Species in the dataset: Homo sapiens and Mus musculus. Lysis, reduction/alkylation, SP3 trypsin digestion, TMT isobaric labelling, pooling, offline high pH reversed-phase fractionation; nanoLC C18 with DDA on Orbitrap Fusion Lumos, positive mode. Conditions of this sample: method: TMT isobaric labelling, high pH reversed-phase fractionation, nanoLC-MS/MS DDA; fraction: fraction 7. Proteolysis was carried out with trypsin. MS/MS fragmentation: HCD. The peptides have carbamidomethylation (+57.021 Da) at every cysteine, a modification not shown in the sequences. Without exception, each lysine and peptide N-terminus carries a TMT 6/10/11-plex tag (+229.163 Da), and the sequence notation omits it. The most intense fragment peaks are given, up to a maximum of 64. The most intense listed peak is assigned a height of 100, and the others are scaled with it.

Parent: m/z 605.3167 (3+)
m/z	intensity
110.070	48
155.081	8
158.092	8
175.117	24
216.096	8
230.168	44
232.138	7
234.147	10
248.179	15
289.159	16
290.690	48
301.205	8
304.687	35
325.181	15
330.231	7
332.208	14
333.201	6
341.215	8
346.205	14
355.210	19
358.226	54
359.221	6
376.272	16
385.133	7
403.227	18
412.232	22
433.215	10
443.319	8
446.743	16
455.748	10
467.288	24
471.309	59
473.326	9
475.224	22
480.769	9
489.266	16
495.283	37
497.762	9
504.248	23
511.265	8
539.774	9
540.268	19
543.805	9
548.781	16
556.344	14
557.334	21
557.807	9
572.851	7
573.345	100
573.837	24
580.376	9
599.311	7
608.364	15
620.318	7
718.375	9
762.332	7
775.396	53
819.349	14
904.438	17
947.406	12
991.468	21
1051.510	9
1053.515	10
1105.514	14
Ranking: {"QLHTNSEGITASNGR": "confident"}
Mods: only the fixed ones
Elemental formula: C71[13C]4H125N24[15N]O27
Precursor mass error: +0.1 ppm
Matched intensity: 54%
Backbone bonds with an ion: 12 of 14
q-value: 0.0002
Protein: Peroxisomal ATPase PEX1 (Pex1, Q5BL07)
Protein positions: 217-231
Organism: Mus musculus
Residues whose order the peaks leave open: I9-T10, S12-N13
Explained peaks:
  110.07 immonium H
  158.09 y1-NH3
  175.12 y1
  216.10 int TN
  230.17 tag ion
  232.14 y2
  304.69 b3^2+
  330.23 a1
  346.21 b4-H2O^2+
  355.21 b4^2+
  358.23 b1
  403.23 b5-H2O^2+
  412.23 b5^2+
  433.22 y4
  443.32 a2
  446.74 b6-H2O^2+
  455.75 b6^2+
  471.31 b2
  504.25 y5
  511.27 b7-H2O^2+
  539.77 b8-H2O^2+
  540.27 b8-NH3^2+
  548.78 b8^2+
  580.38 a3
  599.31 precursor-H2O^3+
  608.36 b3
  718.38 y7
  775.40 y8
  904.44 y9
  991.47 y10
  1105.51 y11